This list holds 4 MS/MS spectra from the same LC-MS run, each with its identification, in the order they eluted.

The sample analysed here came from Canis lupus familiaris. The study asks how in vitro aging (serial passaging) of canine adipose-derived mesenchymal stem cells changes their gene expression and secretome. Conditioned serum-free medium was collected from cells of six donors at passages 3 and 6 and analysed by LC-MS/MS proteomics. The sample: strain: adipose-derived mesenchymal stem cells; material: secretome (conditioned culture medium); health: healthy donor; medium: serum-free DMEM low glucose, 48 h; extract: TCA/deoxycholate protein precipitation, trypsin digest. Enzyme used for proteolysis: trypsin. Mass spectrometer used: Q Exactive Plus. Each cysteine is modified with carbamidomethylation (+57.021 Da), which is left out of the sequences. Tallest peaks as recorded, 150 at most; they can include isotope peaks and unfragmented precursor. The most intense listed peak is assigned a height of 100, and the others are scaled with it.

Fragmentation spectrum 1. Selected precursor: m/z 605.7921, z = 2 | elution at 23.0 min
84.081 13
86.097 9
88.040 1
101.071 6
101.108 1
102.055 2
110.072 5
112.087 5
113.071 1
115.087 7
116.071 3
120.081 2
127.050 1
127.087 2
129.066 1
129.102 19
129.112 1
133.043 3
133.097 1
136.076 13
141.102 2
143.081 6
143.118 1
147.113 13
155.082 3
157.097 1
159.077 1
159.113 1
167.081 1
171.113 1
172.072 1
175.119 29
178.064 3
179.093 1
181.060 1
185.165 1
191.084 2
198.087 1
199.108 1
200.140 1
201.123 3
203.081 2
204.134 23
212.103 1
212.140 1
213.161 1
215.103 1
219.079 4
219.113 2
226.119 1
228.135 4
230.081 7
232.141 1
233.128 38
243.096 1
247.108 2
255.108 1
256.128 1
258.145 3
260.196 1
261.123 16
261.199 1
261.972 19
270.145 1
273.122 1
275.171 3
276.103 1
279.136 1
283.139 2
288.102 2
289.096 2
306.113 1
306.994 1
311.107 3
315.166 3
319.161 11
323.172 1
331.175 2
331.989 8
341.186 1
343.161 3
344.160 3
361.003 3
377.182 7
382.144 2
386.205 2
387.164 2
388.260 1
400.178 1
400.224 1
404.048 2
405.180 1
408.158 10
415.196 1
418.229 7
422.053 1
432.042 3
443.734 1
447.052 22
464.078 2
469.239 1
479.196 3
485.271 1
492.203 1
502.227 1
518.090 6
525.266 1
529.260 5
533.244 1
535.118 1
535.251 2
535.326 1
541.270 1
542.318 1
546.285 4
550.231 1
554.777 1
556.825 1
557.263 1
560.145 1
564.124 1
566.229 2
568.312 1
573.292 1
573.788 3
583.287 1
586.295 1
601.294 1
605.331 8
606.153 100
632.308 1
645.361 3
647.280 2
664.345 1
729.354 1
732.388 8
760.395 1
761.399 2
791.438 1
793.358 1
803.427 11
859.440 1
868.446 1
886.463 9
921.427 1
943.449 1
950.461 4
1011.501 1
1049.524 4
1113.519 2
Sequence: PYM[+15.9949]ASVQVDGK (almost certain, 99%)
Fragment assignments:
m/z 147.113: y1
m/z 204.134: y2
m/z 319.161: y3
m/z 418.229: y4
m/z 546.285: y5
m/z 645.361: y6
m/z 732.388: y7
m/z 803.427: y8
m/z 950.461: y9
m/z 1113.519: y10
m/z 557.263: y10 2+
m/z 261.123: b2
m/z 408.158: b3
m/z 479.196: b4
m/z 566.229: b5
m/z 793.358: b7
m/z 129.102: y1-H2O
m/z 529.260: y5-NH3
m/z 886.463: y9-CH4SO
m/z 1049.524: y10-CH4SO
m/z 525.266: y10-CH4SO 2+
m/z 344.160: b3-CH4SO
m/z 415.196: b4-CH4SO
m/z 502.227: b5-CH4SO
m/z 601.294: b6-CH4SO
m/z 647.280: b6-H2O
m/z 729.354: b7-CH4SO
m/z 943.449: b9-CH4SO
m/z 233.128: a2
m/z 258.145: internal ASV
m/z 288.102: internal M[+15.9949]AS-H2O
m/z 306.113: internal M[+15.9949]AS
m/z 315.166: internal SVQ
m/z 343.161: internal QVD
m/z 382.144: internal YM[+15.9949]A
m/z 386.205: internal ASVQ
m/z 405.180: internal M[+15.9949]ASV
m/z 84.081: imm. K-NH3
m/z 88.040: imm. D
m/z 101.071: imm. Q
m/z 101.108: imm. K
m/z 136.076: imm. Y

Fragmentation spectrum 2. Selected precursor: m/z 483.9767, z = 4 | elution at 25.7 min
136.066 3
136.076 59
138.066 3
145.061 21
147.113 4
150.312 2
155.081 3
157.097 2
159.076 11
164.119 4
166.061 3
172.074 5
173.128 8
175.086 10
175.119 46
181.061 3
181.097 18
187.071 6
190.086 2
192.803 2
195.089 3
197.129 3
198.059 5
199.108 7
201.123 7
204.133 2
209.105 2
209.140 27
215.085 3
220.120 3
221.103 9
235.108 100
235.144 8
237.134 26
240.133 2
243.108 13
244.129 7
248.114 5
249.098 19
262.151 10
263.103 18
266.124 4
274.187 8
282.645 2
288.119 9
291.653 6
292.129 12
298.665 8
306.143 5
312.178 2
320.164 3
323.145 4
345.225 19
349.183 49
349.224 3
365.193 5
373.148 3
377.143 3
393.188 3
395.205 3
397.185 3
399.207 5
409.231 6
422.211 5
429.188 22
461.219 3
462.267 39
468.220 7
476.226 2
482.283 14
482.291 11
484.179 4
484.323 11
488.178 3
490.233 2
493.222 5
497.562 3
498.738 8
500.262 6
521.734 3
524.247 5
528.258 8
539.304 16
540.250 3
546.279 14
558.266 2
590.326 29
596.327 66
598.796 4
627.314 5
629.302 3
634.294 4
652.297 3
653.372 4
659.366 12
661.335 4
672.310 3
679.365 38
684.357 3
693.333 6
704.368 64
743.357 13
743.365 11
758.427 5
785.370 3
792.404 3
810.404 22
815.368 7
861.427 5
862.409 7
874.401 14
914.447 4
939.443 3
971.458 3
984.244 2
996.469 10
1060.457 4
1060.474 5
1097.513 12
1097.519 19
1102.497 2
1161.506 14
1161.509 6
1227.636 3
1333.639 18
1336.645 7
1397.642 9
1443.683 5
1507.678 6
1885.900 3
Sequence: SGVYQHVTGEMM[+15.9949]GGHAVR isolated at M+1 (highly likely, 95%)
Fragment assignments:
m/z 175.119: y1
m/z 274.187: y2
m/z 345.225: y3
m/z 482.283: y4
m/z 539.304: y5
m/z 596.327: y6
m/z 298.665: y6 2+
m/z 743.365: y7
m/z 874.401: y8
m/z 1060.474: y10
m/z 1161.509: y11
m/z 1397.642: y13
m/z 145.061: b2
m/z 244.129: b3
m/z 672.310: b6
m/z 679.365: y7-CH4SO
m/z 810.404: y8-CH4SO
m/z 429.188: y8-NH3 2+
m/z 939.443: y9-CH4SO
m/z 493.222: y9-H2O 2+
m/z 996.469: y10-CH4SO
m/z 521.734: y10-H2O 2+
m/z 1097.513: y11-CH4SO
m/z 1333.639: y13-CH4SO
m/z 1507.678: y14-H2O
m/z 266.124: internal GHA
m/z 288.119: internal TGE
m/z 323.145: internal GGHA
m/z 365.193: internal QHV
m/z 395.205: internal HVTG
m/z 528.258: internal VYQH
m/z 136.076: imm. Y

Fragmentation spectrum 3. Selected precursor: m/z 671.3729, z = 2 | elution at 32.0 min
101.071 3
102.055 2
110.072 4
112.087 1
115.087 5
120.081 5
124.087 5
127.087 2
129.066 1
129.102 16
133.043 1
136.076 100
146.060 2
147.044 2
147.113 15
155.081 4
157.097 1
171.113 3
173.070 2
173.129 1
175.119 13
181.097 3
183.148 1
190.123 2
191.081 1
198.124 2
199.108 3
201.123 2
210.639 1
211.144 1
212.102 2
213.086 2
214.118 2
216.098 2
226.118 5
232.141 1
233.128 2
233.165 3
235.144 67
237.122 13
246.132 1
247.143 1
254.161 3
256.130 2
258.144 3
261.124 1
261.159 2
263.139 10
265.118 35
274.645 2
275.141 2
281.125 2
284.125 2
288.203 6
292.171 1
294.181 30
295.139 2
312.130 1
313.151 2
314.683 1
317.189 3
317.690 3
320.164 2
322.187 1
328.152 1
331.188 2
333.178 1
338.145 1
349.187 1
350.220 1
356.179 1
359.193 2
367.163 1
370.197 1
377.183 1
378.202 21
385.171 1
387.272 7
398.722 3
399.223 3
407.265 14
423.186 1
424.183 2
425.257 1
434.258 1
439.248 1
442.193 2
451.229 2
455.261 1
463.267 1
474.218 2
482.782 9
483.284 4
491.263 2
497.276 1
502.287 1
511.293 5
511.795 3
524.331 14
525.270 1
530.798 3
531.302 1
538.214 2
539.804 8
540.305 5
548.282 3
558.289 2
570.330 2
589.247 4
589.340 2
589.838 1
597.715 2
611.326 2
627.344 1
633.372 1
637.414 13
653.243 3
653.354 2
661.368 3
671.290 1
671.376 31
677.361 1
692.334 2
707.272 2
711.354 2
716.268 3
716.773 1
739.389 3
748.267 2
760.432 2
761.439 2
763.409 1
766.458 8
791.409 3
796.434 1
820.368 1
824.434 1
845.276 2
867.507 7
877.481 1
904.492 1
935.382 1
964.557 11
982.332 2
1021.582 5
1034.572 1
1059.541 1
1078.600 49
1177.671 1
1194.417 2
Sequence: YVGGPTEIHVIR isolated at M+1 (almost certain, 99%)
Fragment assignments:
m/z 175.119: y1
m/z 288.203: y2
m/z 387.272: y3
m/z 524.331: y4
m/z 637.414: y5
m/z 766.458: y6
m/z 867.507: y7
m/z 434.258: y7 2+
m/z 964.557: y8
m/z 482.782: y8 2+
m/z 1021.582: y9
m/z 511.293: y9 2+
m/z 1078.600: y10
m/z 539.804: y10 2+
m/z 1177.671: y11
m/z 589.340: y11 2+
m/z 263.139: b2
m/z 320.164: b3
m/z 377.183: b4
m/z 502.287: y9-H2O 2+
m/z 530.798: y10-H2O 2+
m/z 235.144: a2
m/z 349.187: a4
m/z 127.087: internal GP-CO
m/z 129.102: internal VG-CO
m/z 155.081: internal GP
m/z 157.097: internal VG
m/z 171.113: internal PT-CO
m/z 181.097: internal PT-H2O
m/z 199.108: internal PT
m/z 212.102: internal GGP
m/z 214.118: internal VGG
m/z 256.130: internal GPT
m/z 313.151: internal GGPT
m/z 328.152: internal PTE
m/z 350.220: internal IHV
m/z 385.171: internal GPTE
m/z 677.361: internal PTEIHV
m/z 102.055: imm. E
m/z 110.072: imm. H
m/z 112.087: imm. R-NH3
m/z 136.076: imm. Y
m/z 483.284: y8 2+ M+1
m/z 511.795: y9 2+ M+1
m/z 531.302: y10-H2O 2+ M+1
m/z 540.305: y10 2+ M+1
m/z 589.838: y11 2+ M+1

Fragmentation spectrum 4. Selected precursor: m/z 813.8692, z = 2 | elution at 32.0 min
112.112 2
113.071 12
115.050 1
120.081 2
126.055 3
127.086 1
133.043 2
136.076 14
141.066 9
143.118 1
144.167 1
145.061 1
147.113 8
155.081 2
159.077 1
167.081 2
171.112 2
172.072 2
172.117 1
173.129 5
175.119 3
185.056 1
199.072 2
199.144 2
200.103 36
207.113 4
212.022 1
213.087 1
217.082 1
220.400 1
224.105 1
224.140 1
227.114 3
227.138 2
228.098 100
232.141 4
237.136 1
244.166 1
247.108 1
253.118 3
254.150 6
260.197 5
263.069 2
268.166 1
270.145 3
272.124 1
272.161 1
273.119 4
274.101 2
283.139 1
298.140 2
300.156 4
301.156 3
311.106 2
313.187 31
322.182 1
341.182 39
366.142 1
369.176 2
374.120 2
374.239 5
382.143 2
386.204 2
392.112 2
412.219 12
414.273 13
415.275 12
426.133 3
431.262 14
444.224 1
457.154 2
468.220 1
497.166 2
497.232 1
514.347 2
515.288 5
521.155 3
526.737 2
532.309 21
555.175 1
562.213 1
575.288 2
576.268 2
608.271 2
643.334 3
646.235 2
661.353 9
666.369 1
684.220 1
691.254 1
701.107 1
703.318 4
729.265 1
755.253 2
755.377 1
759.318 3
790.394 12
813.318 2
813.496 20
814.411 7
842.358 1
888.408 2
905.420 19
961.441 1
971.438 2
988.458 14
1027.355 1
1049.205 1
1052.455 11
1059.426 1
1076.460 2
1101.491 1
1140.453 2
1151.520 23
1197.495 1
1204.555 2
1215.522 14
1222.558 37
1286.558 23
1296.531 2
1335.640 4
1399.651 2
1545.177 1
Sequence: [+26.0157]-NSIAYM[+15.9949]DEETGNLK (highly likely, 90%)
Fragment assignments:
m/z 147.113: y1
m/z 260.197: y2
m/z 374.239: y3
m/z 431.262: y4
m/z 532.309: y5
m/z 661.353: y6
m/z 790.394: y7
m/z 905.420: y8
m/z 1052.455: y9
m/z 526.737: y9 2+
m/z 1215.522: y10
m/z 608.271: y10 2+
m/z 1286.558: y11
m/z 1399.651: y12
m/z 141.066: b1
m/z 228.098: b2
m/z 341.182: b3
m/z 412.219: b4
m/z 575.288: b5
m/z 515.288: y5-NH3
m/z 643.334: y6-H2O
m/z 988.458: y9-CH4SO
m/z 1151.520: y10-CH4SO
m/z 576.268: y10-CH4SO 2+
m/z 1222.558: y11-CH4SO
m/z 1335.640: y12-CH4SO
m/z 113.071: a1
m/z 200.103: a2
m/z 313.187: a3
m/z 159.077: internal TG
m/z 172.072: internal GN
m/z 254.150: internal SIA-H2O
m/z 263.069: internal M[+15.9949]D
m/z 272.161: internal SIA
m/z 273.119: internal TGN
m/z 311.106: internal YM[+15.9949]
m/z 374.120: internal DEE
m/z 382.143: internal AYM[+15.9949]
m/z 386.204: internal TGNL
m/z 392.112: internal M[+15.9949]DE
m/z 426.133: internal YM[+15.9949]D
m/z 521.155: internal M[+15.9949]DEE
m/z 555.175: internal YM[+15.9949]DE
m/z 136.076: imm. Y